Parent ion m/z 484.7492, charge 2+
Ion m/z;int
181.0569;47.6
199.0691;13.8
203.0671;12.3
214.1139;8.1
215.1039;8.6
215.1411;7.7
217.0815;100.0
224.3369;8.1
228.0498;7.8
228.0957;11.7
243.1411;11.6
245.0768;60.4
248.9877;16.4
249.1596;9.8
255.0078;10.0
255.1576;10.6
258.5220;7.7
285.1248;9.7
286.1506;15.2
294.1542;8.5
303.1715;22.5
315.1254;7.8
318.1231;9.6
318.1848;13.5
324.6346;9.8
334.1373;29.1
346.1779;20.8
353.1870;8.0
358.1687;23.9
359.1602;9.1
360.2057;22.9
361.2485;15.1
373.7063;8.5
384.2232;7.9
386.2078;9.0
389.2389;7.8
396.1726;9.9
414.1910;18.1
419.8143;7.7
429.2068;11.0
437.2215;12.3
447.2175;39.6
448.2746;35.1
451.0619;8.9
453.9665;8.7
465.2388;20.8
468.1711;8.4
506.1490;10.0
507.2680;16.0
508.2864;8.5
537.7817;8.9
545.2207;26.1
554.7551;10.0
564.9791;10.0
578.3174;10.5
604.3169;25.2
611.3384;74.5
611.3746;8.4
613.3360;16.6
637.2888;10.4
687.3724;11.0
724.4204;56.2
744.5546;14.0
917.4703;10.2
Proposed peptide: DELYSTIK
Estimated probability: 98%
Elemental formula: C43H69N9O16 | Calculated mass: 967.4862 Da | Matched intensity: 31% | Cleavages seen: 4 of 7 | Source protein: Long-chain-fatty-acid--CoA ligase 1 (Acsl1, P18163) | Position in protein: 691-698 | Taxon: Rattus norvegicus | Specificity: one end was not made by the enzyme
Labelled peaks: y3 +TIK (361.2485), y4 +S (448.2746), y5 +Y (611.3384), y6 +L (724.4204), b2 +DE (245.0768), a2 (217.0815)

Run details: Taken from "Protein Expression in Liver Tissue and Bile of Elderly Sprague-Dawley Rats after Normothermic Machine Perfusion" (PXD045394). Sampled organism(s): Rattus norvegicus. Experimental condition: strain: Sprague-Dawley; material: liver tissue. Digestion protease: trypsin. Acquisition instrument: impact II.